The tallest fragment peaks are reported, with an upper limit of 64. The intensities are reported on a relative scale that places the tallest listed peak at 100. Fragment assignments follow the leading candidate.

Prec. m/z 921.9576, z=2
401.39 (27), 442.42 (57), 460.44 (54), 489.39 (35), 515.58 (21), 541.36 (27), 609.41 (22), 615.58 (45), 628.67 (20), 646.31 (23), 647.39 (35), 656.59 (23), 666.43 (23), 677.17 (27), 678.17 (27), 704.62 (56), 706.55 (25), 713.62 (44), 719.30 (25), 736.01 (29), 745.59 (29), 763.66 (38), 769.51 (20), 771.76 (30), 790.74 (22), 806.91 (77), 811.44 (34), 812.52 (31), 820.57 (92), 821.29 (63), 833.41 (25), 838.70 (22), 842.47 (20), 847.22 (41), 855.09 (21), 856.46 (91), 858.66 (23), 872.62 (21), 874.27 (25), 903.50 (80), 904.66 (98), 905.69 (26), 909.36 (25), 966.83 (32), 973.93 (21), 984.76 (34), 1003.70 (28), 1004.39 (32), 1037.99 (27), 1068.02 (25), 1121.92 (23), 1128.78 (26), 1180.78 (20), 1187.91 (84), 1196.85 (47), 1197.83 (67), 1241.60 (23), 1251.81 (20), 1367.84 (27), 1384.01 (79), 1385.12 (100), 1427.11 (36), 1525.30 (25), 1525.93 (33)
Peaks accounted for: y4-NH3+ = 401.39 | b5-H2O+ = 442.42 | b5+ = 460.44 | y5+ = 489.39 | a7+ = 628.67 | y7+ = 647.39 | b7+ = 656.59 | b14++ = 678.17 | b15++ = 713.62 | b17++ = 820.57 | b9+ = 872.62 | y12+ = 1187.91 | b12+ = 1196.85 | y14+ = 1384.01
Proposed sequence: VGDSTPVSEKPVSAAVDAN [0.40]
Precursor neutral mass: 1841.901 Da

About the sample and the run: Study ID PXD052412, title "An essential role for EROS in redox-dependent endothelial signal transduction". Derived from Homo sapiens. Experimental condition: strain: HUVEC; material: cells. For digestion, trypsin was used. Note that the data were acquired on LTQ Orbitrap Elite with CID fragmentation. MS2 resolution: low (0.5 m/z tolerance).